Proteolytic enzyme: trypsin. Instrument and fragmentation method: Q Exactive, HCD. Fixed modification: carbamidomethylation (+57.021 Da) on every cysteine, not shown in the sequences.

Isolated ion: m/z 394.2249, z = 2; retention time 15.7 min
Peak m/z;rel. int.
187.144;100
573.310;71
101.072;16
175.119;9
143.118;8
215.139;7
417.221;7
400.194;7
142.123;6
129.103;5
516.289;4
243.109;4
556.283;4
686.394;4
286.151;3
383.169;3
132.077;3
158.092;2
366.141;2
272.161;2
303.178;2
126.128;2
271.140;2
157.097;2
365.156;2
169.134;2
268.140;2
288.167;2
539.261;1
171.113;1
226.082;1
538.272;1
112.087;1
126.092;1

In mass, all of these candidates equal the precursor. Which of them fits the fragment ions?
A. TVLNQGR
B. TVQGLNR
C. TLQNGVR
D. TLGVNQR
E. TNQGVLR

The peptide is TLGVNQR (D).

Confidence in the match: very strong, 99%
Labelled peaks:
mz,ion
101.072,immonium Q
112.087,immonium R-NH3
129.103,internal GV-CO
143.118,internal LG-CO
157.097,internal GV
158.092,y(1)-NH3
171.113,internal LG
175.119,y(1)
187.144,a(2)
215.139,b(2)
243.109,internal NQ
271.140,internal GVN
272.161,b(3)
286.151,y(2)-NH3
303.178,y(2)
400.194,y(3)-NH3
417.221,y(3)
516.289,y(4)
556.283,y(5)-NH3
573.310,y(5)
686.394,y(6)